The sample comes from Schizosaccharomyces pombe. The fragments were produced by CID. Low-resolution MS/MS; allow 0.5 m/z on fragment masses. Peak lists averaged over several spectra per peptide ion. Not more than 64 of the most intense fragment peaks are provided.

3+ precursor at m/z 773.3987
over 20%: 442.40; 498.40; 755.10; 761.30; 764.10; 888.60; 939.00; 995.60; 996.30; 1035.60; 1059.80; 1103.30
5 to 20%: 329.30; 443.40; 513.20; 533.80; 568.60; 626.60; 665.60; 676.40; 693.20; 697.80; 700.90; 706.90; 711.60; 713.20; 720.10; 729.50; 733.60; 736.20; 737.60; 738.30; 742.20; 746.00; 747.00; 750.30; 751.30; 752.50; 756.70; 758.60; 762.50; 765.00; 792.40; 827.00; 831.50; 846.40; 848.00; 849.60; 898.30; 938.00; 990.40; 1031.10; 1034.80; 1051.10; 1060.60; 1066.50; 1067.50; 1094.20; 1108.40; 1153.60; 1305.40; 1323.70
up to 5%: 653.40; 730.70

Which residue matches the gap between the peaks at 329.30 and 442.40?
The residue matching the gap of 113.10 is leucine or isoleucine (L/I), residue mass 113.08.

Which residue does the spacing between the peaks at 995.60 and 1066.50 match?
The spacing comes out at 70.90. That corresponds to alanine (A), residue mass 71.04.

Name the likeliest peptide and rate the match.
ISGALTNAVYYVAPPEGYHAPK - 0.99

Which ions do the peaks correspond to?
b4+ = 329.30, b5+ = 442.40, b5+ M+1 = 443.40, y9++ or y13+++ = 498.40, y10++ = 533.80, y20+++ = 706.90, y13-H2O++ = 737.60, y15++ = 831.50, y16++ = 888.60, y17++ = 939.00, y9+ = 995.60, y19++ = 1031.10, y20++ = 1059.80, y10+ = 1066.50, y10+ M+1 = 1067.50, y21++ = 1103.30, b11+ = 1153.60, b13+ = 1323.70